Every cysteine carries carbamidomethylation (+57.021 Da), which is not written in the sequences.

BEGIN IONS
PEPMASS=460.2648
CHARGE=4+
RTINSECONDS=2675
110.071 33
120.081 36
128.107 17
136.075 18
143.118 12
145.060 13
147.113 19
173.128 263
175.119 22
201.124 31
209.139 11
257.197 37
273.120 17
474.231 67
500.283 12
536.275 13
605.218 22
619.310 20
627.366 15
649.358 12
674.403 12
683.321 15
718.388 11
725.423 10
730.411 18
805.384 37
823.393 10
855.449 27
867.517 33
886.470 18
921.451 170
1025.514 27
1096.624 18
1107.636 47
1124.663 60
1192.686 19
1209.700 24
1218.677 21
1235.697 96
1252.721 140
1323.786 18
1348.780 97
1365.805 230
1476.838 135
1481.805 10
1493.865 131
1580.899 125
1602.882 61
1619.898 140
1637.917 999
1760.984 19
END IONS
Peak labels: 175.119 y1, 867.517 y8, 1124.663 y10, 1365.805 y12, 1493.865 y13, 1580.899 y14, 1637.917 y15, 201.124 b2, 1107.636 y10-NH3, 1348.780 y12-NH3, 674.403 y12-H2O++, 1476.838 y13-NH3, 1619.898 y15-H2O, 173.128 a2, 145.060 GS internal, 273.120 GSQ internal
Call: SIGSQIQTRPIAGTRPR
Reliability: 0.99
Modified residues: none | Elemental formula: C77H136N28O24 | Theoretical neutral mass: 1837.0282 Da | Error: +1.0 ppm | Explained intensity: 68% | Specificity: one end was not made by the enzyme | Order not fixed by the main ion series: S1-I2, I6-Q7, T8-R9, P10-P16

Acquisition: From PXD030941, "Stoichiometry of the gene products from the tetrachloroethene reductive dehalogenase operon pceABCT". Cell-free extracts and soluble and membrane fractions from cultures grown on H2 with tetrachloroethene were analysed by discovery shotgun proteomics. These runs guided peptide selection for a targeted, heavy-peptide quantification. Proteins were proteolysed with trypsin. What were the spectra measured on? Orbitrap Exploris 480.